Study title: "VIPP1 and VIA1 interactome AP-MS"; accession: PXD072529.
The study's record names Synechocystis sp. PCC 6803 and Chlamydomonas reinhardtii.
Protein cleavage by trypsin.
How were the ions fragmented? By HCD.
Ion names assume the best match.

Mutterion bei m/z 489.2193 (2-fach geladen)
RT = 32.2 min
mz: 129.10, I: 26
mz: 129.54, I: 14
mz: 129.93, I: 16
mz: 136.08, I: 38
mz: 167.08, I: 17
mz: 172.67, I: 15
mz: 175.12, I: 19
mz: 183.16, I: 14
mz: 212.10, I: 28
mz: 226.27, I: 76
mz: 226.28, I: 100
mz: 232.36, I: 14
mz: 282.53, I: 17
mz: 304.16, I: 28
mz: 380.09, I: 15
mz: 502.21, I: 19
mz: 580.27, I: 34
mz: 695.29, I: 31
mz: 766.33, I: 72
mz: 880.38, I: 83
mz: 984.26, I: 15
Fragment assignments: 175.12 is y1, 212.10 is b2, 304.16 is y2, 580.27 is y4, 695.29 is y5, 766.33 is y6, 880.38 is y7
Top candidate: PNADFEER
Assignment confidence: firm, 99%
Alternatives: n/a
PTMs: none
Theoretical neutral mass: 976.4250 Da
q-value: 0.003
Protein's organism: Chlamydomonas reinhardtii
Observed mass: 976.424 Da